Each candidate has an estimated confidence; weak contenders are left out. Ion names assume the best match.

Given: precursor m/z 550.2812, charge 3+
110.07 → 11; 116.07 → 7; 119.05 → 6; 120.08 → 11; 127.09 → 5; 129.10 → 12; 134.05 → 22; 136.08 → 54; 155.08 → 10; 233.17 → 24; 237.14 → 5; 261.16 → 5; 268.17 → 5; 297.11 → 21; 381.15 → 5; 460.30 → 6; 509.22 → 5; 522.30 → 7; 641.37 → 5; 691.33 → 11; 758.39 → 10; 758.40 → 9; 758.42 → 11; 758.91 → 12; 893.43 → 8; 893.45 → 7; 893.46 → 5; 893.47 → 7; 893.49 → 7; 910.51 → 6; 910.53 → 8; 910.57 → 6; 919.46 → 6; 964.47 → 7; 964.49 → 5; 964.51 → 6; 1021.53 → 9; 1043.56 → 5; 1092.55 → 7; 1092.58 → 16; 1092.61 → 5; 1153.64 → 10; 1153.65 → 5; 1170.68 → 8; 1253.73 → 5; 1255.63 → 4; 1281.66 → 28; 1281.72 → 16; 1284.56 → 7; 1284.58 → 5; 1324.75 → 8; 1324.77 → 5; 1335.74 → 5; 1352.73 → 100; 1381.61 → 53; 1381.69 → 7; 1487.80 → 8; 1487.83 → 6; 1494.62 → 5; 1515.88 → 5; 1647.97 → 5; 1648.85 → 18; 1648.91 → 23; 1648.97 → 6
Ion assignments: y(1) +D = 134.05, y(2) +Y = 297.11, b(2) +FI = 261.16, b(4) +KA = 460.30, b(8) = 910.57, b(10) +QD = 1153.64, b(11) +Q = 1281.72, b(11)++ = 641.37, b(12) +A = 1352.73, b(13)++ +Y = 758.40, b(12)-NH3 = 1335.74, a(1) = 120.08, a(2) = 233.17, a(12) = 1324.75, prec = 1648.85, int HQD = 381.15, int HQDQ = 509.22, Imm-Y = 136.08, b(13)++ isotope = 758.91
Peptide call: FIKATIVHQDQAYD (99%)
Mods: none | Formula: C75H113N19O23 | Calculated mass: 1647.8257 Da | Precursor error: -2.4 ppm | Bond coverage: 7 of 13 | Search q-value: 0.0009 | Protein: Semaphorin-7A (SEMA7A, O75326) | Location: 224-237 | Protein's organism: Homo sapiens | Stretches of unproven order: F1-I2, K3-A4, T5-H8, Q9-D10

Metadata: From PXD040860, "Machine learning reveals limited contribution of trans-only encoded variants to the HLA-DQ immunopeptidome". Taxonomy: Homo sapiens. Recorded for this sample: run type: fraction series; strain: IHW09100; material: HLA-homozygous B lymphoblastoid cells; medium: RPMI with 15% fetal bovine serum and sodium pyruvate; extract: HLA-DQ-bound peptides (SPVL3 antibody affinity eluate); fraction: RP-HPLC fraction 19. Digestion enzyme: none used. Mass spectrometer used: TripleTOF 5600.